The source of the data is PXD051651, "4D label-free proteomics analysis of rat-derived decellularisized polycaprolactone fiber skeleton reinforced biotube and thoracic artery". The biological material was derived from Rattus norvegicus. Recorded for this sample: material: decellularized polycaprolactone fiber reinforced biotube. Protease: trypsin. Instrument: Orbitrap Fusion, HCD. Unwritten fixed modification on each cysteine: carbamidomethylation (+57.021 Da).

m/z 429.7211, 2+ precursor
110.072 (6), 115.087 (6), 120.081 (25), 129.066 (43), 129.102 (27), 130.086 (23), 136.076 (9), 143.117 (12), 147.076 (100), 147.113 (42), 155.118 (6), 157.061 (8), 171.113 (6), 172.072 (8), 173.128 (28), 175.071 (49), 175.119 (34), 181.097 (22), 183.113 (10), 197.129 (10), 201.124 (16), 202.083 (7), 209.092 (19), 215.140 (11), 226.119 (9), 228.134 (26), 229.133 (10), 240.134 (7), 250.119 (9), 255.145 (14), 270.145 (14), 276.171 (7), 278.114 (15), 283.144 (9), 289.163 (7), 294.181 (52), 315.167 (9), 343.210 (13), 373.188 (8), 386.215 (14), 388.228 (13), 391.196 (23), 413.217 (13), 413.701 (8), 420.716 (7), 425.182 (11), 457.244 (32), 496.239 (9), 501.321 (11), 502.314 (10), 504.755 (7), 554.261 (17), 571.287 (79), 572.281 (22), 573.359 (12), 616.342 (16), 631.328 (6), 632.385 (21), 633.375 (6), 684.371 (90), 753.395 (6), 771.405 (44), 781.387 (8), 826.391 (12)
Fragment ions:
* 120.081 = imm. F
* 129.102 = y1-H2O
* 130.086 = y1-NH3
* 136.076 = imm. Y
* 147.076 = a2
* 147.113 = y1
* 157.061 = b2-H2O
* 173.128 = int SL-CO
* 175.071 = b2
* 183.113 = int SL-H2O
* 201.124 = int SL
* 228.134 = int LN
* 250.119 = int NY-CO
* 270.145 = b3-H2O
* 276.171 = y2-H2O
* 278.114 = int NY
* 294.181 = y2
* 315.167 = int SLN
* 391.196 = int LNY
* 420.716 = precursor-H2O++
* 425.182 = int NYF
* 457.244 = y3
* 554.261 = y4-NH3
* 571.287 = y4
* 684.371 = y5
* 753.395 = y6-H2O
* 771.405 = y6
Call: SSLNYFK
Estimated confidence: 0.99
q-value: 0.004
Source protein: Aminopeptidase N (Anpep, P15684)
Position in protein: 699-705
Protein's organism: Rattus norvegicus
Termini: one end was not made by the enzyme
Residues the ladder does not order: none